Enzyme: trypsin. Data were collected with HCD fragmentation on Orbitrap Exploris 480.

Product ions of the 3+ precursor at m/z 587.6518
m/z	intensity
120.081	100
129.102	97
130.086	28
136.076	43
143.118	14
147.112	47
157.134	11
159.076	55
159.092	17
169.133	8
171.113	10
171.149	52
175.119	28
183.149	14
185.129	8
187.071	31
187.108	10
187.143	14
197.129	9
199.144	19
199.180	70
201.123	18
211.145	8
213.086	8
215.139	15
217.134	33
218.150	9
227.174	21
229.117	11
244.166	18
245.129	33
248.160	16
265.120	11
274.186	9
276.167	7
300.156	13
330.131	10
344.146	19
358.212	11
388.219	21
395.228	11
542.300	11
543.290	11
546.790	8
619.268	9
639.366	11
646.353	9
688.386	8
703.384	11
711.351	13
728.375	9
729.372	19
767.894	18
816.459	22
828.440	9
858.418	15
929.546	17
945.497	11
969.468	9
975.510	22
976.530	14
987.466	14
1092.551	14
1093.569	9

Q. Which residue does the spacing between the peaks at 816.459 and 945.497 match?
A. The step is 129.038; glutamate (E) has residue mass 129.043 and matches it.

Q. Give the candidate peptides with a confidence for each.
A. LLLDDVFEQKNDIAK (very high)

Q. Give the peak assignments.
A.
147.112 → y1
218.150 → y2
688.386 → y6
1092.551 → y9
546.790 → y9 2+
711.351 → y12 2+
767.894 → y13 2+
227.174 → b2
816.459 → b7
945.497 → b8
129.102 → y1-H2O
130.086 → y1-NH3
201.123 → y2-NH3
542.300 → y5-H2O
199.180 → a2
300.156 → internal DIA
330.131 → internal DDV
344.146 → internal LDD
120.081 → imm. F

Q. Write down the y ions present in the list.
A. y1, y2, y6, y9, y12 and y13.

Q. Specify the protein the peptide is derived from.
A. Hypersensitive-induced response protein 1 (HIR1, Q9FM19), residues 112 to 126 (other genes whose proteins hold it: 1).

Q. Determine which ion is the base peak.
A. The signal at m/z 120.081 corresponds to imm. F, namely the immonium ion of phenylalanine.

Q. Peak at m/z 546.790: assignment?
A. Ion y9 2+ is the peak at m/z 546.790: the last 9 residues (FEQKNDIAK), charge 2+.